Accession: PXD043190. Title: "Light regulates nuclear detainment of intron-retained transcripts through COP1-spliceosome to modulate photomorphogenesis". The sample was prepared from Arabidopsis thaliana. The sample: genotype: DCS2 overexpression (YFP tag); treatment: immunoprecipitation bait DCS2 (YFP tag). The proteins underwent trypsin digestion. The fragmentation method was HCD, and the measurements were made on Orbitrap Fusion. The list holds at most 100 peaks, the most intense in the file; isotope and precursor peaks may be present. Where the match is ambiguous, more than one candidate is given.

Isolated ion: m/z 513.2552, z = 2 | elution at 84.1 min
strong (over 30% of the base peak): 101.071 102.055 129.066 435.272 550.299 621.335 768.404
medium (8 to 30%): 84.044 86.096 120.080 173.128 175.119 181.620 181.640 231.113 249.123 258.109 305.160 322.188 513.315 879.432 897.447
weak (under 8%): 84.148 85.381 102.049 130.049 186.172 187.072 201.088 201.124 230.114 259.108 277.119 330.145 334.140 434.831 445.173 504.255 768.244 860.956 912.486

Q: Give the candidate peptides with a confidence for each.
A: GAEFADIFR, probability 0.99

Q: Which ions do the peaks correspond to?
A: Imm-E-H2O at 84.04 | Imm-L/I at 86.10 | a2 at 101.07 | Imm-E at 102.06 | Imm-F at 120.08 | b2 at 129.07 | y1 at 175.12 | internal AD at 187.07 | internal AE at 201.09 | a3 at 230.11 | internal EF-CO at 249.12 | b3 at 258.11 | internal EF-H2O at 259.11 | internal EF at 277.12 | y2-NH3 at 305.16 | y2 at 322.19 | internal FAD at 334.14 | y3 at 435.27 | prec-H2O++ at 504.26 | y4 at 550.30 | y5 at 621.34 | y6 at 768.40 | y7-H2O at 879.43 | y7 at 897.45

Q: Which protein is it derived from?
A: Vesicle-fusing ATPase (NSF, Q9M0Y8), residues 221 to 229 (other genes whose proteins hold it: 2).

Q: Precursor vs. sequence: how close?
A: The mass error is -1.9 ppm, as the calculated m/z is 513.2562.